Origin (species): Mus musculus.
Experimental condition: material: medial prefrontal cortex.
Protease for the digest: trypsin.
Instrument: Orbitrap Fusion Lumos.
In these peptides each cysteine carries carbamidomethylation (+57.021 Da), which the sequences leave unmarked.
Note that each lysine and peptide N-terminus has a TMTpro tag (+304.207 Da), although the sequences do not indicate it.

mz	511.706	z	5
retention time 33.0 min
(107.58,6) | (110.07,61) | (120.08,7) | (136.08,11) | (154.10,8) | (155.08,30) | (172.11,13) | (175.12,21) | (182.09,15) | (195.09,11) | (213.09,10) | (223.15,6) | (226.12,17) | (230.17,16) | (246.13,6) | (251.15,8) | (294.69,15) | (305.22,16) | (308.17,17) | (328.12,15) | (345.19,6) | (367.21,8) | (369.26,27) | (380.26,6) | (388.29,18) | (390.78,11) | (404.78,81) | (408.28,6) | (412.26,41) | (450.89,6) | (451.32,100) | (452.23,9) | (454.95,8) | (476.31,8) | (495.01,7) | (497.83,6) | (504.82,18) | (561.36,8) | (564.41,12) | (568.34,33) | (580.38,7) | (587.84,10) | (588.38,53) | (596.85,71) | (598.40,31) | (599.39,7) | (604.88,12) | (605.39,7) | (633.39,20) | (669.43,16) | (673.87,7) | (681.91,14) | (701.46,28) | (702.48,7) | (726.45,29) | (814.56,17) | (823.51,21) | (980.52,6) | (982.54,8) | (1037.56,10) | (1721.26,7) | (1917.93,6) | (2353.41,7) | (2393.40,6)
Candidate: KAPDDGPGSLGHLLHK
Posterior probability: 99%
Monoisotopic mass: 2553.4849 Da | Backbone bonds with an ion: 13 of 15 | Protein: Src homology 2 domain-containing transforming protein C3 (Shc3, A0A5F8MPM1) | Position in protein: 52-67 | Order taken from the database: P3-D5
Ions assigned: 110.07 = imm H; 155.08 = int(GP); 195.09 = int(GH); 213.09 = int(PD); 223.15 = int(HL-CO); 251.15 = int(HL); 294.69 = y2^2; 305.22 = tag ion; 308.17 = int(LGH); 328.12 = int(PDD); 369.26 = b1^2; 404.78 = b2^2; 451.32 = y1; 454.95 = y10^3; 476.31 = y5^2; 504.82 = y6^2; 561.36 = y7^2; 568.34 = b5^2; 587.84 = b6-H2O^2; 588.38 = y2; 596.85 = b6^2; 604.88 = y8^2; 633.39 = y9^2; 681.91 = y10^2; 701.46 = y3; 814.56 = y4